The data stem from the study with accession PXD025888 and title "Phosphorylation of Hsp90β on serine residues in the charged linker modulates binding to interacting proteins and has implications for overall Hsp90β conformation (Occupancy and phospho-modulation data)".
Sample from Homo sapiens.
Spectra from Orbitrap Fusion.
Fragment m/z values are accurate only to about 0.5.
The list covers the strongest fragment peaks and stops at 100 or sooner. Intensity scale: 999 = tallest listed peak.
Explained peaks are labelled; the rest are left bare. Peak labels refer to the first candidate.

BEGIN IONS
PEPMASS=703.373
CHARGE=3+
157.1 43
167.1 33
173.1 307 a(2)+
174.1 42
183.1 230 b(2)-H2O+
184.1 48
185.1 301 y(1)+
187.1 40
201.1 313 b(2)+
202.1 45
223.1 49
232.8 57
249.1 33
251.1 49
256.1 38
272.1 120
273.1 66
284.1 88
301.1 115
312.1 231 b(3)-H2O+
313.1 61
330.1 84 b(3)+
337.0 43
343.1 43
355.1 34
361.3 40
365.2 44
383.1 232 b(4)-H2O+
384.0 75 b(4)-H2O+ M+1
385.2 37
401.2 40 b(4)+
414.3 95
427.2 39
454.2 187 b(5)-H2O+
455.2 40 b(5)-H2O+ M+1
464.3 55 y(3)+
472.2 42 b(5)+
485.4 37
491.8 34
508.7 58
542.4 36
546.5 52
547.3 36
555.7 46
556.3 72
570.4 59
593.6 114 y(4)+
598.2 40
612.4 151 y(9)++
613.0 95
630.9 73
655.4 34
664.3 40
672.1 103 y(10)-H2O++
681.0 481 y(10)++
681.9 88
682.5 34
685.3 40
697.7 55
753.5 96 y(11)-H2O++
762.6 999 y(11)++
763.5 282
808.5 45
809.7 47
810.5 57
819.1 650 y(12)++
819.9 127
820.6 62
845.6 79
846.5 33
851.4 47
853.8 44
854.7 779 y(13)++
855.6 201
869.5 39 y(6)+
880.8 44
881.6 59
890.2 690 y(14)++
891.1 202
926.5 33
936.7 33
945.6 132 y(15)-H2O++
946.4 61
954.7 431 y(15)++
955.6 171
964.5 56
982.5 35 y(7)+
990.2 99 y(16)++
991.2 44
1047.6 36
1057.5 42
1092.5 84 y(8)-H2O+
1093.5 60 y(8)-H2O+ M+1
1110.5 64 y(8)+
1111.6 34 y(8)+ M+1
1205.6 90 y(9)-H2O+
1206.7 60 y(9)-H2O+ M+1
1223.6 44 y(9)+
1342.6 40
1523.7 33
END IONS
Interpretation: EAEAAIYHLQLFEELR(+10.01)R(+10.01) 99%
Modified residues: a heavy SILAC label on R16 and a heavy SILAC label on R17
Chemical formula: C82[13C]12H146N18[15N]8O28
Calculated mass: 2107.0965 Da
Share of listed intensity explained: 64%
Protein: Pyruvate kinase PKM (PKM, P14618)
Protein's organism: Homo sapiens
Measured neutral mass: 2107.097 Da